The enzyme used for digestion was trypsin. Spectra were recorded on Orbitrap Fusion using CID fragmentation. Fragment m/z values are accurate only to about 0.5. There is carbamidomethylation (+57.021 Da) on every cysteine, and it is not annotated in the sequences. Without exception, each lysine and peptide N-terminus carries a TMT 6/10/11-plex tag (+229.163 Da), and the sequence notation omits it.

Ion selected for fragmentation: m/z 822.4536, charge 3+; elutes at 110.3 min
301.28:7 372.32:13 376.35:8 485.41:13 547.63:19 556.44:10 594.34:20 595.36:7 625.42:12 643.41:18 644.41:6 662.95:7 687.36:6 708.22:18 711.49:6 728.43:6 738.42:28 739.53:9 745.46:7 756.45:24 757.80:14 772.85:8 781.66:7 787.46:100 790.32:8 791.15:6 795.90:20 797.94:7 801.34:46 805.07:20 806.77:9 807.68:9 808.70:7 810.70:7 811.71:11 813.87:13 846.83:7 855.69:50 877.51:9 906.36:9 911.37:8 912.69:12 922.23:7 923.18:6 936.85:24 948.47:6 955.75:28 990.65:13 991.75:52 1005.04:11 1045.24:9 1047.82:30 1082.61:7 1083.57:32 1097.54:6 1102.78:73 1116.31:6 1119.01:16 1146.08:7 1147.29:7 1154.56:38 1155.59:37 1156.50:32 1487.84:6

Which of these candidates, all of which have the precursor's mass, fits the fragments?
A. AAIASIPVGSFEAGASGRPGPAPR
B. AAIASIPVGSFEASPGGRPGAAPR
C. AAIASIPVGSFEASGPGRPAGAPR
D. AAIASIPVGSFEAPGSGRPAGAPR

Answer: A, AAIASIPVGSFEAGASGRPGPAPR. Matched b and y fragment ions: 20 for A, 18 for B, 18 for C and 18 for D.

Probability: 0.99
Peak labels:
594.34  y6
547.63  y12(2+)
757.80  y16(2+)
806.77  y17(2+)
855.69  y18(2+)
955.75  y20(2+)
1047.82  y22(2+)
1083.57  y23(2+)
301.28  b1
372.32  b2
485.41  b3
556.44  b4
643.41  b5
756.45  b6
687.36  b12(2+)
936.85  b18(2+)
1097.54  b22(2+)
1146.08  b23(2+)
877.51  y9-NH3
948.47  y10-NH3
797.94  y17-H2O(2+)
625.42  b5-H2O
738.42  b6-H2O
1005.04  b20-NH3(2+) or b20-H2O(2+)
595.36  y6 isotope
644.41  b5 isotope
739.53  b6-H2O isotope